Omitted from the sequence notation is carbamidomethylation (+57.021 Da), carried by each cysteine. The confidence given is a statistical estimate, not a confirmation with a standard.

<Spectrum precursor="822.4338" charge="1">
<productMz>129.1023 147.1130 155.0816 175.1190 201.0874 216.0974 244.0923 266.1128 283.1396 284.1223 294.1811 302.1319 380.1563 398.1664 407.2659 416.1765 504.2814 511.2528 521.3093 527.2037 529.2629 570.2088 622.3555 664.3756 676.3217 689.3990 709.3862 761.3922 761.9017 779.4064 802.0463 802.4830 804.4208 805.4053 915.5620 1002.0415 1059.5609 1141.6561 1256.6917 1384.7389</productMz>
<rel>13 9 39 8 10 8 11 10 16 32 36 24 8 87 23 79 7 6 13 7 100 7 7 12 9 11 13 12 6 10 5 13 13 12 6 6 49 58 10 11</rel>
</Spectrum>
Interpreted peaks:
* 147.1130 = y1
* 294.1811 = y2
* 407.2659 = y3
* 521.3093 = y4
* 622.3555 = y5
* 709.3862 = y6
* 201.0874 = b2
* 302.1319 = b3
* 416.1765 = b4
* 529.2629 = b5
* 676.3217 = b6
* 129.1023 = y1-H2O
* 504.2814 = y4-NH3
* 398.1664 = b4-H2O
* 511.2528 = b5-H2O
* 804.4208 = p-H2O
* 805.4053 = p-NH3
* 216.0974 = int. TN
Best candidate: [Acetyl]-ASTNLFK (99%)
Mods: acetylation on the N-terminus | Formula: C37H59N9O12 | Calculated monoisotopic mass: 821.4283 Da | Mass error: -2.2 ppm | Matched intensity: 58% | Bonds covered: 6 of 6 | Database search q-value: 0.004 | From protein: Aspartate aminotransferase (NEMVEDRAFT_v1g246662, A7SPW2) | Residues: 2-8 | Protein's organism: Nematostella vectensis | Observed mass: 821.427 Da

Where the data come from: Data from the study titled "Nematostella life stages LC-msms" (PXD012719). The biological source of the sample is Nematostella vectensis. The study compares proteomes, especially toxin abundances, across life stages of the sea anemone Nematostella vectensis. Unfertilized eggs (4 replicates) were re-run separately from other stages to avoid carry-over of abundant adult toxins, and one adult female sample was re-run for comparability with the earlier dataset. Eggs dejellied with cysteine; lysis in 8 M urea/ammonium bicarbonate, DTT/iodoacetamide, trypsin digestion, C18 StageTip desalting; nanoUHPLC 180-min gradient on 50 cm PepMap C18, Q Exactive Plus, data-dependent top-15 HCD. Peptides were produced with trypsin as the protease. The software merged each recognised isotope cluster into one peak at charge 1.